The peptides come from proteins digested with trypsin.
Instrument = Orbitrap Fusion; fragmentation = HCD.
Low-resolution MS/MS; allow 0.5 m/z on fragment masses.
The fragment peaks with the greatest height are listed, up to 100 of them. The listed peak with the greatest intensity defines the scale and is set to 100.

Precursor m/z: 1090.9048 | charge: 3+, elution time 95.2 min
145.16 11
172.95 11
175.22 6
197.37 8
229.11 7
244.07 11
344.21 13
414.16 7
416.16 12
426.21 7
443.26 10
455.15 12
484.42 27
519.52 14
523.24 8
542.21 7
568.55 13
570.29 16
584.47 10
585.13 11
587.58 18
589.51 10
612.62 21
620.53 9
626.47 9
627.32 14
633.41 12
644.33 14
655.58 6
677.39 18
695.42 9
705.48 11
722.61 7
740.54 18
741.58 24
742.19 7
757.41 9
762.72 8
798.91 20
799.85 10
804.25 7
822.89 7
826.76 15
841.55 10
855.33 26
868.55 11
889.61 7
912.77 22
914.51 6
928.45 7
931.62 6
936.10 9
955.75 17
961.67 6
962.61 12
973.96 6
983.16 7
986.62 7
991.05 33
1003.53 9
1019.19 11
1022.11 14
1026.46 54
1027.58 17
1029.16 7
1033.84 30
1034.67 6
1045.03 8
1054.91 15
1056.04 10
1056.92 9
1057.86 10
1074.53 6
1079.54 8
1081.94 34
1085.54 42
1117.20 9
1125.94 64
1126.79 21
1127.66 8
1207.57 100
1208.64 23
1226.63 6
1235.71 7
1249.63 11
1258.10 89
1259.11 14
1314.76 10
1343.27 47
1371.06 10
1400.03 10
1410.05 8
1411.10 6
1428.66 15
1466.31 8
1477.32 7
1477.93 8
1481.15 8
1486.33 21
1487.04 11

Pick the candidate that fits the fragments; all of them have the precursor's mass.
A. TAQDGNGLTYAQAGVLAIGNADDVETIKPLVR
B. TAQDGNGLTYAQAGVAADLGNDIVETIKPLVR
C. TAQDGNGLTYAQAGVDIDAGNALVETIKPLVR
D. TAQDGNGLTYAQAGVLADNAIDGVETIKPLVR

(C)
Matched b and y ions by option: 22 for A, 23 for B, 29 for C and 25 for D.

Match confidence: 99%
Ions assigned: 145.16 is a2, 175.22 is y1, 414.16 is y7 2+, 416.16 is b4, 484.42 is y4, 570.29 is b6-NH3, 584.47 is y10 2+, 587.58 is b6, 612.62 is y5, 626.47 is b7-H2O, 627.32 is b7-NH3, 644.33 is b7, 740.54 is b8-NH3, 757.41 is b8, 826.76 is y7, 841.55 is b9-NH3, 855.33 is y16 2+, 912.77 is y17 2+, 931.62 is b19 2+, 955.75 is y8, 991.05 is y19 2+ or y29 3+, 1003.53 is b10-H2O, 1026.46 is y20 2+, 1033.84 is y30 3+, 1054.91 is y9, 1056.04 is y9 isotope, 1074.53 is b11-H2O, 1125.94 is y22 2+, 1207.57 is y23 2+, 1258.10 is y24 2+, 1400.03 is y27 2+, 1410.05 is y13, 1411.10 is y13 isotope, 1428.66 is y28 2+, 1481.15 is y14